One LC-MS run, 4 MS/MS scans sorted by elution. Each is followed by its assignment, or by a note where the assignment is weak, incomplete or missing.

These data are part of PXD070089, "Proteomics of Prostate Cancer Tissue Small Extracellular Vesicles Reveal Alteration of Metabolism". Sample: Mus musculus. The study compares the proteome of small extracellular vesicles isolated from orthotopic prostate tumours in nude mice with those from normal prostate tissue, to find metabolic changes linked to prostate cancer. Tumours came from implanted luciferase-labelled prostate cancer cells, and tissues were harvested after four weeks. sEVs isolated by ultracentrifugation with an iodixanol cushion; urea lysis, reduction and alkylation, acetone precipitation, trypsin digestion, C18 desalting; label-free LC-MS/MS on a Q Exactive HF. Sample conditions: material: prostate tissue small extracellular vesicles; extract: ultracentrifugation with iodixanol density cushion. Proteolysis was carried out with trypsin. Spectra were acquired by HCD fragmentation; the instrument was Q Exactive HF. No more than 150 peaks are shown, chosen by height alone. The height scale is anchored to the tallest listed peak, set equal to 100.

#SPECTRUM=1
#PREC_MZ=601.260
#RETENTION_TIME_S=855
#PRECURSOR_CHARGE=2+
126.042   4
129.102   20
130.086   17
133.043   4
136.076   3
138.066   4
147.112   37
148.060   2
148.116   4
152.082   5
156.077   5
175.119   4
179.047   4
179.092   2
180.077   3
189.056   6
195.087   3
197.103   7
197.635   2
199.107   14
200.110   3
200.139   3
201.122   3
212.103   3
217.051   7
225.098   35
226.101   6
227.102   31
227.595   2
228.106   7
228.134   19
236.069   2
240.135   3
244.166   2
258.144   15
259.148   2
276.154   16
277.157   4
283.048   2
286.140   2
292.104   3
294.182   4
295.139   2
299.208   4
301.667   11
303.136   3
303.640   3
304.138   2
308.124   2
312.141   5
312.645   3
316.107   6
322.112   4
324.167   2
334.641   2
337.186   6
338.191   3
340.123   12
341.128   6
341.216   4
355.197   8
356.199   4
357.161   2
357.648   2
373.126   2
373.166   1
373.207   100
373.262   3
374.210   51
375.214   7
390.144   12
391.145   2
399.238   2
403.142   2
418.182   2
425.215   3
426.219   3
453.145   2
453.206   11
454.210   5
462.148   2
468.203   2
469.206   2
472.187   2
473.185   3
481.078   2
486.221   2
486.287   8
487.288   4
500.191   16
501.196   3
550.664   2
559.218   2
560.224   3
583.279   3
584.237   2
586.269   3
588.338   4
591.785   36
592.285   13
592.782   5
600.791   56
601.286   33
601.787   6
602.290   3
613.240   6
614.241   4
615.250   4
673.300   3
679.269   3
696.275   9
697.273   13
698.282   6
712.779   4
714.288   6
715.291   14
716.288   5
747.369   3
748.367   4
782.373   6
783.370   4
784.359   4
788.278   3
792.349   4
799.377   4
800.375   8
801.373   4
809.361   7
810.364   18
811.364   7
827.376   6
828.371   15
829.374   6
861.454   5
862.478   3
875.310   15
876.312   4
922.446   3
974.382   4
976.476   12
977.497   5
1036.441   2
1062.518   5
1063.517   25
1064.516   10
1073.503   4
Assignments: 133.043 [C(cam) immonium], 179.047 [y1], 200.139 [a3], 228.134 [b3], 316.107 [y2], 403.142 [y3], 500.191 [y4], 501.196 [y4 isotope], 788.278 [y6], 799.377 [b8], 875.310 [y7], 876.312 [y7 isotope], 974.382 [y8]
ID: GGLVSC[Carbamidomethyl]QPSHC[Carbamidomethyl]
Confidence: 80%

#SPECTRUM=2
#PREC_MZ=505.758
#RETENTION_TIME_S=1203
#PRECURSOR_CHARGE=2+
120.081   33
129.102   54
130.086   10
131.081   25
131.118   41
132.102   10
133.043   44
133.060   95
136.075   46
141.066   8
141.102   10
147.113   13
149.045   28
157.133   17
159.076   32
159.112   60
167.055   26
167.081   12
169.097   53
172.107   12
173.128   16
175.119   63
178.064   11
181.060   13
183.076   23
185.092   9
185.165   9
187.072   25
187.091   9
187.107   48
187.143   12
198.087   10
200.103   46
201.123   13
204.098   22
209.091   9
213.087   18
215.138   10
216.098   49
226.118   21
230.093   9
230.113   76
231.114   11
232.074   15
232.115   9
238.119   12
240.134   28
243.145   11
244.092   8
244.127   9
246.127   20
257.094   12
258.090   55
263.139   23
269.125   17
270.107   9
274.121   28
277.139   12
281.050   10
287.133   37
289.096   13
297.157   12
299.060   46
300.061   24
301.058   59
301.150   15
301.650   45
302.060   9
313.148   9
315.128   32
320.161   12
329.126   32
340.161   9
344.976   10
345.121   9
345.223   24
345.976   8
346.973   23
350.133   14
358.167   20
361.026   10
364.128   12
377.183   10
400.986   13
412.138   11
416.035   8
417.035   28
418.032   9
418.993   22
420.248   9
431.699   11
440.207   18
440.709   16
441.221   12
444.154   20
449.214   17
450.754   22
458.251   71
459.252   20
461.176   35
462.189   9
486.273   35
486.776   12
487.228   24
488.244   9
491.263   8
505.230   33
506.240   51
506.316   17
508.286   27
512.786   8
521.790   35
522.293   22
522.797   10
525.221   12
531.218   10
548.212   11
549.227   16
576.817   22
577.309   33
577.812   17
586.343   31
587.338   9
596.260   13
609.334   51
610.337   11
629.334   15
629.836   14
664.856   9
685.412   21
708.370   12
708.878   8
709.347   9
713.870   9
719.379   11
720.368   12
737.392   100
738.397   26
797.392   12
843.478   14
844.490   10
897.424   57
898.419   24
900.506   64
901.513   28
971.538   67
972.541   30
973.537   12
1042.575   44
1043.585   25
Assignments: 133.043 [C(cam) immonium], 136.075 [Y immonium], 175.119 [y1], 246.127 [a2], 274.121 [b2], 345.223 [y3], 440.207 [y7-18^2], 440.709 [y7-18^2 isotope], 449.214 [y7^2], 491.263 [y4-17], 508.286 [y4], 609.334 [y5], 610.337 [y5 isotope], 719.379 [y6-18], 720.368 [y6-17], 737.392 [y6], 738.397 [y6 isotope], 897.424 [y7]
ID: IC[Carbamidomethyl]QTYGLR
Confidence: 99%
Elemental formula: C43H71N13O13S
Theoretical neutral mass: 1009.5015 Da
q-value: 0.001

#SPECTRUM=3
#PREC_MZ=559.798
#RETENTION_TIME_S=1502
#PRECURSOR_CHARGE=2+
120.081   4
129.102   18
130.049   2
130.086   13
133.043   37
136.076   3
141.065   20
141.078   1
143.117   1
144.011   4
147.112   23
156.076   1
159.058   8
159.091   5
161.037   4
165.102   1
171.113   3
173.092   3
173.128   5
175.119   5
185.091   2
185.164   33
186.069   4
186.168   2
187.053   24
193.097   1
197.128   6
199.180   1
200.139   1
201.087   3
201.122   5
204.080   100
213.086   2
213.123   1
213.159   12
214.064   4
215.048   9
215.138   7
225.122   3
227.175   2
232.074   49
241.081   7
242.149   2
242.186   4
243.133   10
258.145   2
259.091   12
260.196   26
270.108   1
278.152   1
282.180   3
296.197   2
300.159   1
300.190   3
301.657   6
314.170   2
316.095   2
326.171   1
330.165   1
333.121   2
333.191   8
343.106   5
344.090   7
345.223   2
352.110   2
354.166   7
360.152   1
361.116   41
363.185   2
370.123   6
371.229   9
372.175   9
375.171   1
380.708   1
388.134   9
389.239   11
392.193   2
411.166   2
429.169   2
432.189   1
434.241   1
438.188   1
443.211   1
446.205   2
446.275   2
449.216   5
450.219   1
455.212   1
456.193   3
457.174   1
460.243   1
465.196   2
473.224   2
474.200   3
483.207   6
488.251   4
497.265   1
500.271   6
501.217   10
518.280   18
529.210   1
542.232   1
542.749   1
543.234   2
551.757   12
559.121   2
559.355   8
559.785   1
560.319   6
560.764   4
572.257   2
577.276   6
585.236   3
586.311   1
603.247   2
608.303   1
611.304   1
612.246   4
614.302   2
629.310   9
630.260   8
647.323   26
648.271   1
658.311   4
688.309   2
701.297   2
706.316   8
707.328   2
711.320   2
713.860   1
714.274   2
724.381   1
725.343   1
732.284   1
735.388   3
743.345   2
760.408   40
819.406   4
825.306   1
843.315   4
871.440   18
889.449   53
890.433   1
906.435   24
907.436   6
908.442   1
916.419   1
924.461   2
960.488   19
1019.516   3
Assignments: 129.102 [y1-18], 130.086 [y1-17], 147.112 [y1], 185.164 [a2], 186.168 [a2 isotope], 213.159 [b2], 278.152 [y2], 282.180 [b3-18], 300.190 [b3], 375.171 [y3-17], 392.193 [y3], 432.189 [y4-17], 449.216 [y4], 450.219 [y4 isotope], 577.276 [y5], 688.309 [y6-18], 706.316 [y6], 819.406 [y7], 906.435 [y8], 907.436 [y8 isotope], 908.442 [y8 2nd isotope], 1019.516 [y9]
ID: VLSLEQGNMK
Confidence: 90%
Elemental formula: C47H83N13O16S
Theoretical neutral mass: 1117.5801 Da
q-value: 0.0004

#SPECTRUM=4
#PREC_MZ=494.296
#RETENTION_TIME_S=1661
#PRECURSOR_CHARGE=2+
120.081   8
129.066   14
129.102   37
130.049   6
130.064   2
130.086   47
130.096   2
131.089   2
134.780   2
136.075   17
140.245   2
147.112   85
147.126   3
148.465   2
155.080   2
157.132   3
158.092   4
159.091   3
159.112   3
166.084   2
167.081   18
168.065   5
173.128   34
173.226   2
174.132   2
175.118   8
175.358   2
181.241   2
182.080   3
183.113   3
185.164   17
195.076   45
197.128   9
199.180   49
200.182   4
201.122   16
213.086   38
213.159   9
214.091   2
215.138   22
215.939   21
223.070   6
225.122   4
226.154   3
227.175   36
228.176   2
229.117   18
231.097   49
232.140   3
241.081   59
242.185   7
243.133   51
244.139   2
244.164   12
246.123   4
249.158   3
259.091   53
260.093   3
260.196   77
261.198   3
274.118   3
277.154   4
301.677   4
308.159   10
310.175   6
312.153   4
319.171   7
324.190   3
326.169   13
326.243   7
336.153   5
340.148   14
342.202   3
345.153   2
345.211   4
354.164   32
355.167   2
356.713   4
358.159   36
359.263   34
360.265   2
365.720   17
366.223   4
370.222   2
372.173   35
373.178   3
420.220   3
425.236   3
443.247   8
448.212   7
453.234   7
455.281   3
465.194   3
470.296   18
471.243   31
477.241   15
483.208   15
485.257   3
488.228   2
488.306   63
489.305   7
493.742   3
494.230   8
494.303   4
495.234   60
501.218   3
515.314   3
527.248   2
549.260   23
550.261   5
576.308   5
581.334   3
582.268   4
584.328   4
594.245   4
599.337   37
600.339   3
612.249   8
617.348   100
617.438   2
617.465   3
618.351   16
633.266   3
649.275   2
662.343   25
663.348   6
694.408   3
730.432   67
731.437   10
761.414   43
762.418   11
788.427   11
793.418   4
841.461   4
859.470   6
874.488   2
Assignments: 158.092 [y1-17], 175.118 [y1], 199.180 [a2], 200.182 [a2 isotope], 227.175 [b2], 228.176 [b2 isotope], 232.140 [y2], 319.171 [y3], 326.243 [b3], 448.212 [y4], 549.260 [y5], 550.261 [y5 isotope], 662.343 [y6], 663.348 [y6 isotope], 761.414 [y7], 762.418 [y7 isotope], 874.488 [y8]
ID: LIVLTESGR
Confidence: 90%
Elemental formula: C43H78N12O14
Theoretical neutral mass: 986.5760 Da
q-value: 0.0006